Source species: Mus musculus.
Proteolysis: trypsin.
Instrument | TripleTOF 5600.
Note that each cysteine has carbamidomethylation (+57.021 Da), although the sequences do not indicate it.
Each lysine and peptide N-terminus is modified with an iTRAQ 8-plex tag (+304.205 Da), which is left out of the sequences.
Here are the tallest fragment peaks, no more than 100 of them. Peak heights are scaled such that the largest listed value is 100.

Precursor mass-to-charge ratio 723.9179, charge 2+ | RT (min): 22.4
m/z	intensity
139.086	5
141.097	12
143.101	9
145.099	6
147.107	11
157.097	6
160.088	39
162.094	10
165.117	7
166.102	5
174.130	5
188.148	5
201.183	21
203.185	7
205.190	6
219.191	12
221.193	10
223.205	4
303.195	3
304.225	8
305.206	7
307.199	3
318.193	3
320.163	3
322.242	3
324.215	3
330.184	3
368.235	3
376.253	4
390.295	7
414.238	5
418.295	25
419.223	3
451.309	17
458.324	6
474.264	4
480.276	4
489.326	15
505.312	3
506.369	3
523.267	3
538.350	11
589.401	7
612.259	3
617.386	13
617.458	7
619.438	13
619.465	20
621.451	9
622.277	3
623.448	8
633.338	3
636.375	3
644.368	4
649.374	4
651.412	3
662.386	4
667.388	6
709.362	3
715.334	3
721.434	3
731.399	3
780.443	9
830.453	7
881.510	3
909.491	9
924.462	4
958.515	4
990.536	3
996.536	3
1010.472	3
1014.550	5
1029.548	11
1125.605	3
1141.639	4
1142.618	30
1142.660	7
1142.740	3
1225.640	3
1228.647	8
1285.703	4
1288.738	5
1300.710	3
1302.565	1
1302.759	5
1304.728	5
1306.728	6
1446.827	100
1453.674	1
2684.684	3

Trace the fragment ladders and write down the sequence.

The neutral mass is 1445.821 Da for the 2+ precursor at m/z 723.9179.

With water plus a proton (19.018) as the starting point, the y ladder from the C-terminus reads:
y2 538.350: +519.332 = possibly K(+304.21) + S
y3 667.388: +129.038 = E
y4 830.453: +163.065 = Y
y5 958.515: +128.062 = Q
y6 1029.548: +71.033 = A
Spacing between the final y ion and MH+: 417.28 = L/I with the terminal +304.21

The b series goes from the N-terminus, and its starting value is a proton (1.007):
b1 418.295: +417.288 = L/I with the terminal +304.21
b2 489.326: +71.031 = A
b3 617.386: +128.060 = Q
b4 780.443: +163.057 = Y
b5 909.491: +129.048 = E
b6 996.536: +87.045 = S
From the final b ion to the full peptide (MH+, water subtracted): 432.28 = K(+304.21)

This spectrum was matched to LAQYESK, which has a computed mass of 1445.834 Da. The steps do not tell L from I, so the letters chosen there are not shown by the ladders.

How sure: secure, 99%
Fragment matches:
- precursor, 1446.827
- b1, 418.295
- b2, 489.326
- b3, 617.386
- y6, 1029.548
- y2, 538.350
- b4, 780.443
- b5, 909.491
- y4, 830.453
- a3, 589.401
- a1, 390.295
- y3, 667.388
- y5, 958.515
- y3-H2O, 649.374
- b6, 996.536